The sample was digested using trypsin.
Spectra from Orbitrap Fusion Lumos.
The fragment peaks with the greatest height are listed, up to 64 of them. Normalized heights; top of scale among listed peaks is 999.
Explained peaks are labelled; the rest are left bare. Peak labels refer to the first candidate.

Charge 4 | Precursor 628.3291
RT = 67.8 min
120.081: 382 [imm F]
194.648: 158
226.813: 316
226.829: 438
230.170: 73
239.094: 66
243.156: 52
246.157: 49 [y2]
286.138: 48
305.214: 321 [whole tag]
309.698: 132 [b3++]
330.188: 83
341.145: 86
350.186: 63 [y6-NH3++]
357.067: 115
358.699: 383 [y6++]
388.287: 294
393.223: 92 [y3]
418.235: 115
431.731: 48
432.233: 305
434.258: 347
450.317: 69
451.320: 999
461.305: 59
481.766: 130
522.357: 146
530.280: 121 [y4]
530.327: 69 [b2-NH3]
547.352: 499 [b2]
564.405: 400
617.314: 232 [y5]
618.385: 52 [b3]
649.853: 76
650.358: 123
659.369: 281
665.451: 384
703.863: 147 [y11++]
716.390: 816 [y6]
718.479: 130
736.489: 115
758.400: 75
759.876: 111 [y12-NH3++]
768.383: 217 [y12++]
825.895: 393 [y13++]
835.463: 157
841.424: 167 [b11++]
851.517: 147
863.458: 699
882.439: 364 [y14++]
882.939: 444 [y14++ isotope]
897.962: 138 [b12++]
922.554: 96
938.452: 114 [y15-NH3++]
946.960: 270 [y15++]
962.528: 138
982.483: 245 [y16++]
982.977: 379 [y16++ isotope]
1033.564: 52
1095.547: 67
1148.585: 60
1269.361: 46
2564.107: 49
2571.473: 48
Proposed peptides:
- NK[TMTpro]AELDEYREELVSHFAR: 99%
Modified residues: a TMTpro tag on K2
Molecular formula: C104[13C]7H173N29[15N]2O35
Bonds covered: 12 of 17
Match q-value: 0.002
Measured neutral mass: 2509.287 Da
Stretches of unproven order: N1-K2, Y8-E11, A17-R18